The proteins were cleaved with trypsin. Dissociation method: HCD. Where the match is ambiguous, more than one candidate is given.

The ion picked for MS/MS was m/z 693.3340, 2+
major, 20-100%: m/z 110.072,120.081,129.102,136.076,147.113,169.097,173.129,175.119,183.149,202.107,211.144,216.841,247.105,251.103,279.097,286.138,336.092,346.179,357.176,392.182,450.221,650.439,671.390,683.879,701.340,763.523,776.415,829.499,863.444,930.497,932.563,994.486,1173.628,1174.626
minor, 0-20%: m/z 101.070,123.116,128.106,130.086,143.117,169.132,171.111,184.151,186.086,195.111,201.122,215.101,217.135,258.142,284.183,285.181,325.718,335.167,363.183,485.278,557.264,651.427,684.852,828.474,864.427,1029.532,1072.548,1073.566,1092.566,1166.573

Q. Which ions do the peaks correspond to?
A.
- y1-H2O, 129.102
- y1-NH3, 130.086
- imm Y, 136.076
- y1, 147.113
- a2, 251.103
- y2-H2O, 258.142
- b2, 279.097
- y3, 363.183
- b3, 392.182
- y4, 450.221
- y8, 776.415
- y9, 863.444
- y10, 994.486

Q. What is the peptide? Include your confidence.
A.
  DYIMSGGLVSSEK (0.99)